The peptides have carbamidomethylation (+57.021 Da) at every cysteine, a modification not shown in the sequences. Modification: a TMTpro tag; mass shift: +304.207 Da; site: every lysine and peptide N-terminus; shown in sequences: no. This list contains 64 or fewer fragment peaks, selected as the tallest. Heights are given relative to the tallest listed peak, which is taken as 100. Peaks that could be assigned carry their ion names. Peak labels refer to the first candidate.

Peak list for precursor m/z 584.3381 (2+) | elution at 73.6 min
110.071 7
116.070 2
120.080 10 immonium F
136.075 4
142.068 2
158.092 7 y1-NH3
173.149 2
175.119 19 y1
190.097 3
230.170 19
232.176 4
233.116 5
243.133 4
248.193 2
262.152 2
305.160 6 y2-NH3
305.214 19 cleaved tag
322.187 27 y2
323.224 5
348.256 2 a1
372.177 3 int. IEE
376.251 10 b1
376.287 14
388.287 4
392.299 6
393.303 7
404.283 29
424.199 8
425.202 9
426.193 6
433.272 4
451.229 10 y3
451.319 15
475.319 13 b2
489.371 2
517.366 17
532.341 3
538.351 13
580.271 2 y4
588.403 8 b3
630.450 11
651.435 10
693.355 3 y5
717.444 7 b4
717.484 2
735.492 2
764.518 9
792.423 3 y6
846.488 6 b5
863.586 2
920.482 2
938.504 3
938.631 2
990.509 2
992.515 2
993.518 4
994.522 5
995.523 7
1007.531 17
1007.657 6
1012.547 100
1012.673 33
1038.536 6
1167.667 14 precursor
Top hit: AVIEEFR
Probability correct: 0.99
Modifications: only the fixed ones
Calculated monoisotopic mass: 1166.6620 Da
Matched intensity: 28%
Backbone bonds with an ion: 6 of 6
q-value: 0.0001
Source protein: Signal transducer and transcription activator 6 (Stat6, P52633)
Protein's organism: Mus musculus
Measured neutral mass: 1166.662 Da
Order taken from the database: none

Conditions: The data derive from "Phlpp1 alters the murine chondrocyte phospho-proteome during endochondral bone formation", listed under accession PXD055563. The material is from Mus musculus. The sample: material: chondrocytes; extract: total protein (unenriched); fraction: 10. For digestion, trypsin was used. MS/MS acquired on Orbitrap Fusion Lumos.